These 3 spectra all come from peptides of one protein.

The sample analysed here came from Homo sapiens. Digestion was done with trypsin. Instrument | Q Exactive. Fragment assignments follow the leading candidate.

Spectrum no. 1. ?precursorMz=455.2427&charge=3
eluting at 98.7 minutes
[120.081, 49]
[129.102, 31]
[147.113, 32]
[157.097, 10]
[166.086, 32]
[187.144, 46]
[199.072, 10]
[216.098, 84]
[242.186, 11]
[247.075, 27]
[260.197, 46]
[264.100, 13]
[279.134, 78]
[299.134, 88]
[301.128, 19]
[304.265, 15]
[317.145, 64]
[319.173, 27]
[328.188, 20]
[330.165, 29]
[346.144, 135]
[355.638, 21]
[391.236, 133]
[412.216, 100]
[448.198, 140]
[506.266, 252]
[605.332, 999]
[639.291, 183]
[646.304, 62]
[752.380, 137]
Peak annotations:
m/z 129.102: y1-H2O
m/z 147.113: y1
m/z 199.072: b2-NH3
m/z 216.098: b2
m/z 242.186: y2-H2O
m/z 247.075: internal DM
m/z 260.197: y2
m/z 299.134: b3-H2O
m/z 317.145: b3
m/z 328.188: internal IVD
m/z 330.165: internal TID
m/z 346.144: internal VDM
m/z 391.236: y3
m/z 412.216: b4-H2O
m/z 506.266: y4
m/z 605.332: y5
m/z 646.304: b6
Assignment: SQTIDTIVDMIK
ID confidence: 99%

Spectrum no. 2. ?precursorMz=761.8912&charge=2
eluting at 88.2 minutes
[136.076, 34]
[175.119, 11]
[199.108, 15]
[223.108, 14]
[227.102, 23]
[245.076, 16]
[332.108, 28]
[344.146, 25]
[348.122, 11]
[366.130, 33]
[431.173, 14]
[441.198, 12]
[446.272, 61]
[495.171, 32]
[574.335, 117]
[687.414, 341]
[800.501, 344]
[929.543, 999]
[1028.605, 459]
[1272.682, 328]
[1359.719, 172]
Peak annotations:
m/z 136.076: imm(Y)
m/z 175.119: y1
m/z 223.108: a2
m/z 245.076: internal DE
m/z 332.108: internal SDE
m/z 344.146: internal DEV
m/z 348.122: b3-H2O
m/z 366.130: b3
m/z 446.272: y4
m/z 495.171: b4
m/z 574.335: y5
m/z 687.414: y6
m/z 800.501: y7
m/z 929.543: y8
m/z 1028.605: y9
m/z 1272.682: y11
m/z 1359.719: y12
Assignment: YSDEVEIIQGLTR
ID confidence: 99%

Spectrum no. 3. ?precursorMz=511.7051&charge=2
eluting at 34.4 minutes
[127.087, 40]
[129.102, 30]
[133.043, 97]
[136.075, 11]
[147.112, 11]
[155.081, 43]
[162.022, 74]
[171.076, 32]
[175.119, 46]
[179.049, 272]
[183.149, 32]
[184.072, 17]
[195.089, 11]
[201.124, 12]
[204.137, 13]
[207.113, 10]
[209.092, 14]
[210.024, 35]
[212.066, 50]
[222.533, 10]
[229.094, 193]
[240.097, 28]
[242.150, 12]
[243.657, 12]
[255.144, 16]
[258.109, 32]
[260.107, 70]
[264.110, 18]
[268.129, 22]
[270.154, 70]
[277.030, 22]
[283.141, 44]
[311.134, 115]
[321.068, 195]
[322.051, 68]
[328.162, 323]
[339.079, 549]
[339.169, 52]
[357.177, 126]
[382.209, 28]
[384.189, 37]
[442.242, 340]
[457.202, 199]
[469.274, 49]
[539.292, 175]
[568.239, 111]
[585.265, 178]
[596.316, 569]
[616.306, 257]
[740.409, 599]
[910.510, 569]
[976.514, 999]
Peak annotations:
m/z 133.043: imm(C(cam))
m/z 179.049: y1
m/z 212.066: b2-NH3
m/z 229.094: b2
m/z 311.134: b3-NH3
m/z 321.068: y2-H2O
m/z 328.162: b3
m/z 339.079: y2
m/z 339.169: internal VEQ-H2O
m/z 357.177: internal VEQ
m/z 457.202: b4
m/z 568.239: b5-NH3
m/z 585.265: b5
Assignment: NNVEQVC(+57.02)C(+57.02)
ID confidence: 99%

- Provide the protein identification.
  Collagen alpha-1(VI) chain (COL6A1, P12109).

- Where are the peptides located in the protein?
  YSDEVEIIQGLTR (93-105), SQTIDTIVDMIK (229-240), NNVEQVCC (241-248).

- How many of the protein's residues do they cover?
  3%, that is 33 of 1028 residues.